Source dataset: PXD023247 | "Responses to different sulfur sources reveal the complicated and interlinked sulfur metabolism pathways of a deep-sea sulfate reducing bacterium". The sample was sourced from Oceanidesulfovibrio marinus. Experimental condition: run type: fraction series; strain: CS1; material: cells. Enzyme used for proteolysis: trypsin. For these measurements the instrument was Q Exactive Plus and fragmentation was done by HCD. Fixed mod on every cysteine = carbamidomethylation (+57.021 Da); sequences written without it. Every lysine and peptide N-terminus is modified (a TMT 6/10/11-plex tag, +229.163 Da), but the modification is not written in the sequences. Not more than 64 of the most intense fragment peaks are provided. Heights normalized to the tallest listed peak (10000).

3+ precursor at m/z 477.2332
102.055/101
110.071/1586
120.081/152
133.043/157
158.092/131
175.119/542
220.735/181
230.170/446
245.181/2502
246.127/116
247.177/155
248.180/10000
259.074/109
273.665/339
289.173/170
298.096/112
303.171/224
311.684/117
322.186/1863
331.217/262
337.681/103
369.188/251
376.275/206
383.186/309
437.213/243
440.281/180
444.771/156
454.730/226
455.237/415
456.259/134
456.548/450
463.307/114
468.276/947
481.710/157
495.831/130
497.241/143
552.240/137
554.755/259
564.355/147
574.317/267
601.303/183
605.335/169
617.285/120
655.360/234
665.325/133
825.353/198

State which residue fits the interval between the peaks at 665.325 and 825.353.
The residue matching the gap of 160.028 is cysteine (C) with carbamidomethylation, residue mass 160.031.

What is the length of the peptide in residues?
9 residues.

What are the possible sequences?
THHCIDDFR (prob. 0.99)

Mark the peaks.
110.071 H immonium
120.081 F immonium
133.043 C(cam) immonium
158.092 y1-NH3+
175.119 y1+
230.170 whole tag
303.171 b3++
322.186 y2+
331.217 b1+
383.186 b4++
437.213 y3+
440.281 a2+
468.276 b2+
481.710 y7++
497.241 b6++
552.240 y4+
554.755 b7++
605.335 b3+
665.325 y5+
825.353 y6+

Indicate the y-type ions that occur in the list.
y1, y2, y3, y4, y5, y6 and y7.